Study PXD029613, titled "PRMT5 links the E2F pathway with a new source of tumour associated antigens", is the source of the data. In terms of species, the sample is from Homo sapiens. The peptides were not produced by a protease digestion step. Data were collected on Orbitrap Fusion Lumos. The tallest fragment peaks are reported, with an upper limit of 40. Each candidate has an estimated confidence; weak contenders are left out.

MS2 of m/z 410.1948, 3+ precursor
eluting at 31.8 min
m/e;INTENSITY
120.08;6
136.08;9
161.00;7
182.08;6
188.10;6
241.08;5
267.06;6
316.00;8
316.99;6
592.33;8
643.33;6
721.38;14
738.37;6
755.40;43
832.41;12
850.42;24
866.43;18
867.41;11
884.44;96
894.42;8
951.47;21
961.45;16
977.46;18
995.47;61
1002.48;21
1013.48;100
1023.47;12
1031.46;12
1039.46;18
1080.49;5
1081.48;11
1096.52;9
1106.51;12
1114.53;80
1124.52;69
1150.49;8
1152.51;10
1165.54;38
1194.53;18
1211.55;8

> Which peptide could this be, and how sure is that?
1) NTEENRRFY 99%

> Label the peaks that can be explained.
y7 (1013.48); y6 (884.44); y8 (1114.53); y7-H2O (995.47); y5 (755.40); y6-H2O (866.43); y6-NH3 (867.41); imm(Y) (136.08); y8-H2O (1096.52); y5-NH3 (738.37); y1 (182.08); imm(F) (120.08); a2 (188.10)

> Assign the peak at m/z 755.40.
The peak at m/z 755.40 is the ion y5, which here means the last 5 residues (NRRFY), charge 1+.

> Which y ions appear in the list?
y1, y5, y6, y7 and y8.

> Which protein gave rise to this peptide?
Fructose-bisphosphate aldolase A (ALDOA, P04075), residues 51 to 59.

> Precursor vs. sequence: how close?
Taking 410.1950 as the calculated m/z, the error equals -0.6 ppm.